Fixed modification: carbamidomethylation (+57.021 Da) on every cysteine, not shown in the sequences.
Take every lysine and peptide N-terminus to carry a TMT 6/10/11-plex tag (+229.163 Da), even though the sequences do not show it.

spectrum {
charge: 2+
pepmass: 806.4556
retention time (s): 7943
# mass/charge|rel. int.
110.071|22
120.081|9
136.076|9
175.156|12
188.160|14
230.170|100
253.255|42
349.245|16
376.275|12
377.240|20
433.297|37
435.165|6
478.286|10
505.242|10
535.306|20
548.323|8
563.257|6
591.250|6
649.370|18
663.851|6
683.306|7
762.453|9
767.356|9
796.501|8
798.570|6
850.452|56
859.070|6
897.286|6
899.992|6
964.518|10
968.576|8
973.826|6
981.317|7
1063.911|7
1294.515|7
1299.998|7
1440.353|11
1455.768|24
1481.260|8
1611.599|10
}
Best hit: FTGLSDITDGK 99%
Molecular formula: C66[13C]8H120N14[15N]2O23
Bonds covered: 9 of 10
Measured neutral mass: 1610.897 Da
Order not shown by the fragments: S5-D6
Labelled peaks: immonium F = 120.081, whole tag = 230.170, a(1) = 349.245, y(1) = 376.275, b(1) = 377.240, y(2) = 433.297, b(2) = 478.286, b(3) = 535.306, y(3) = 548.323, y(4) = 649.370, y(5) = 762.453, b(6) = 850.452, y(7) = 964.518

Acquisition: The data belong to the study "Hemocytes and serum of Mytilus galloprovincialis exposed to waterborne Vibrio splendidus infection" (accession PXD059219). Source species: Mytilus galloprovincialis. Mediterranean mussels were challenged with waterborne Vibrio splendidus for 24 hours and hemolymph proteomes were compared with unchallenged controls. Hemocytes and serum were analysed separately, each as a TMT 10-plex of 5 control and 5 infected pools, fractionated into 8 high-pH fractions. The peptides result from digestion with trypsin. Recorded on LTQ Orbitrap Elite.